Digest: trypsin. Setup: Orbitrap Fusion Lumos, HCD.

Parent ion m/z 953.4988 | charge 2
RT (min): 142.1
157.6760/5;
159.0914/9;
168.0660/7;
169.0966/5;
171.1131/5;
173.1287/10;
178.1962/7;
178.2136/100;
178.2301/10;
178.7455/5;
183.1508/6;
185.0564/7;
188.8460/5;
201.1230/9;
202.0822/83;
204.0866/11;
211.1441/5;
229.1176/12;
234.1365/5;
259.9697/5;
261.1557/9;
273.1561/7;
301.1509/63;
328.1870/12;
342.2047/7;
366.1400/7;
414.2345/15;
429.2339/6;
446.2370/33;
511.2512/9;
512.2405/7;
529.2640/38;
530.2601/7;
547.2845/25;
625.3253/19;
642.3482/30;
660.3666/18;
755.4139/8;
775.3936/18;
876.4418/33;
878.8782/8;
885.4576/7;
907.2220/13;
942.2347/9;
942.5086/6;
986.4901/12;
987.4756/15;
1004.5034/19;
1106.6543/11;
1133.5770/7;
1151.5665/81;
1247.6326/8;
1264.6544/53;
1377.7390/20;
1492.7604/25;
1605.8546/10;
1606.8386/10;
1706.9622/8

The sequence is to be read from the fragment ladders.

The precursor has m/z 953.4988 and charge 2+, which gives a neutral mass of 1904.983 Da.

y ladder from the C-terminus, baseline water + proton = 19.018:
y2 261.1557: +242.1379 = tentatively E + L/I, or K + N, order unknown
y4 446.2370: +185.0813 = tentatively A + N, or G + Q, order unknown
y5 547.2845: +101.0475 = T
y6 660.3666: +113.0821 = L/I
y7 775.3936: +115.0270 = D
y8 876.4418: +101.0482 = T
y9 1004.5034: +128.0616 = Q
y10 1151.5665: +147.0631 = F
y11 1264.6544: +113.0879 = L/I
y12 1377.7390: +113.0846 = L/I
y13 1492.7604: +115.0214 = D
y14 1605.8546: +113.0942 = L/I
Taking the last y ion from MH+ leaves 300.14 = tentatively H + Y, or N + W, order unknown

b ladder, starting at 1.007 for a proton, read from the N-terminus:
b2 202.0822: +201.0749 = tentatively N + S, order unknown
b3 301.1509: +99.0687 = V
b4 414.2345: +113.0836 = L/I
b5 529.2640: +115.0295 = D
b6 642.3482: +113.0842 = L/I

Putting the steps together: <gap 201.0749>VLDLLFQTDLT<gap 185.0813><gap 242.1379>. This is not a full sequence. L = Leu or Ile.

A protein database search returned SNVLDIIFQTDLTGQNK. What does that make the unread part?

Gap 201.0749 -> SN (201.075)
Gap 185.0813 -> GQ (185.080)
Gap 242.1379 -> NK (242.138)
Its calculated mass is 1904.984 Da, and the precursor gives 1904.983.

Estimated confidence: 0.99
Peak labels:
261.1557 y2
446.2370 y4
547.2845 y5
660.3666 y6
775.3936 y7
876.4418 y8
1004.5034 y9
1151.5665 y10
1264.6544 y11
1377.7390 y12
1492.7604 y13
1605.8546 y14
202.0822 b2
301.1509 b3
414.2345 b4
529.2640 b5
642.3482 b6
530.2601 y5-NH3
986.4901 y9-H2O
987.4756 y9-NH3
1247.6326 y11-NH3
185.0564 b2-NH3
511.2512 b5-H2O
512.2405 b5-NH3
625.3253 b6-NH3
273.1561 a3
201.1230 internal LD-CO
229.1176 internal LD
328.1870 internal VLD
342.2047 internal LDI